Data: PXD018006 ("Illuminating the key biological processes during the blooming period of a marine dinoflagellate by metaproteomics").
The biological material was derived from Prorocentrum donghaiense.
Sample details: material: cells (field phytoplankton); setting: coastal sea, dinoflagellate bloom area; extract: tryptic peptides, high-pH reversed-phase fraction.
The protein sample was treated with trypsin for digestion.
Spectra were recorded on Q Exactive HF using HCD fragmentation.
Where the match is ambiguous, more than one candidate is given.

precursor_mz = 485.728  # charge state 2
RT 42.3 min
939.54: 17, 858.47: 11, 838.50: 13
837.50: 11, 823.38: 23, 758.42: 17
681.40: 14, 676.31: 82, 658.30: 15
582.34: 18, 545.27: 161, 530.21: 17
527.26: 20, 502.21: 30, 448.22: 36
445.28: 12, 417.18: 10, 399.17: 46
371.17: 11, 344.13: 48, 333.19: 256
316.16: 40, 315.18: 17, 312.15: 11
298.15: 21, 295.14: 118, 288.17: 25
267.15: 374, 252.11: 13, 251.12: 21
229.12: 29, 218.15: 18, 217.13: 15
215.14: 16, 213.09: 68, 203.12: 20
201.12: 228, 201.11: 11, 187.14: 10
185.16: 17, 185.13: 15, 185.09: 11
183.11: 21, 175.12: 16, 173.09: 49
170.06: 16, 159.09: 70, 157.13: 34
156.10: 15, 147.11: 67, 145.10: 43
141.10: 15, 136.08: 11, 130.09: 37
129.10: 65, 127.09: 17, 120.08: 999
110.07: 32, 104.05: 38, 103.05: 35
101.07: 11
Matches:
1. FFMPDWK (99%)
Formula: C49H63N9O10S
Monoisotopic mass: 969.4419 Da
Backbone bonds with an ion: 6 of 6
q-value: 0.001
Neutral mass: 969.441 Da
Residues whose order the peaks leave open: none
Labelled peaks:
104.05	imm(M)
120.08	imm(F)
129.10	y1-H2O
130.09	y1-NH3
147.11	y1
159.09	imm(W)
185.09	int. PD-CO
213.09	int. PD
267.15	a2
295.14	b2
315.18	y2-H2O
316.16	y2-NH3
333.19	y2
344.13	int. MPD
399.17	int. PDW
448.22	y3
527.26	y4-H2O
530.21	int. MPDW
545.27	y4
658.30	y5-H2O
676.31	y5
823.38	y6